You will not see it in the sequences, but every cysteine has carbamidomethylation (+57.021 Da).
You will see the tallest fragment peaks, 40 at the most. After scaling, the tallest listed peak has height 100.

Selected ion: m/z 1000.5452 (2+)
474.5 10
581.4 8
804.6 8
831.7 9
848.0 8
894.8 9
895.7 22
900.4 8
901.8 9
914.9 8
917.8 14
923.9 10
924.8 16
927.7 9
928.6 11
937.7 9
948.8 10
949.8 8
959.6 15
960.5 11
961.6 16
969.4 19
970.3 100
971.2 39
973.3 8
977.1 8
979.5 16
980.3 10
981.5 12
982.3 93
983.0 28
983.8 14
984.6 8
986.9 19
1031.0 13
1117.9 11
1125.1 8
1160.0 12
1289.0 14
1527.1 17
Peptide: [Gln->pyro-Glu]-QISGTELESLKLEDIITK
ID confidence: 0.90
Elemental formula: C88H150N20O32 | Calculated mass: 1999.0725 Da | Error: +1.7 ppm | Intensity explained: 17%
Annotated peaks: 474.5 [y4] | 581.4 [b6-H2O] | 831.7 [y7] | 927.7 [b17++] | 928.6 [b9] | 959.6 [y8] | 960.5 [y8 M+1] | 1160.0 [y10] | 1289.0 [y11] | 1527.1 [b14]

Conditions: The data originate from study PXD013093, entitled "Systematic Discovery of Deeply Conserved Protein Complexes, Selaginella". The sample was prepared from Selaginella moellendorffii. Protein digestion was performed with trypsin. Acquired on Orbitrap Fusion Lumos. Expect fragment mass errors of up to 0.5 m/z.